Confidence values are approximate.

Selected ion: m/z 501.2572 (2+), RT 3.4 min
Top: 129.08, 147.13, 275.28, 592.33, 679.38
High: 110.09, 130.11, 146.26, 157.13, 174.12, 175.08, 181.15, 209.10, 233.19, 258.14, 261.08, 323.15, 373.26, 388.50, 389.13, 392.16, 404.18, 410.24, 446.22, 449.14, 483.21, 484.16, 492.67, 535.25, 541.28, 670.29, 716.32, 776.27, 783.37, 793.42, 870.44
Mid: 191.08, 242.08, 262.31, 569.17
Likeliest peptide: [Gln->pyro-Glu]-QPNSGPYKK (99%)
Modified residues: cyclisation to pyroglutamate on the N-terminus | Chemical formula: C45H68N12O14 | Monoisotopic mass: 1000.4978 Da | Precursor mass error: +2.0 ppm | Intensity explained: 57% | Cleavages seen: 6 of 8 | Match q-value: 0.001 | Observed mass: 1000.500 Da
Ion assignments: y1-H2O+ 129.08; y2+ 275.28; y5+ 592.33; y1+ 147.13; y6+ 679.38; parent-H2O++ 492.67; b3+ 323.15; b5-H2O+ 449.14; a2+ 181.15; y4+ 535.25; b2+ 209.10; y7+ 793.42; b4-H2O+ 392.16; y2-NH3+ 258.14; b4+ 410.24; b2-H2O+ 191.08

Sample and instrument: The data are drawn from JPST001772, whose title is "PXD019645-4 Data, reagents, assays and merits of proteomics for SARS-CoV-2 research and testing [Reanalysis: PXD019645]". Spectral libraries for DIA and PRM assays of viral proteins were also generated. Digest: trypsin. The data come from Orbitrap Fusion Lumos. Expect fragment mass errors of up to 0.5 m/z.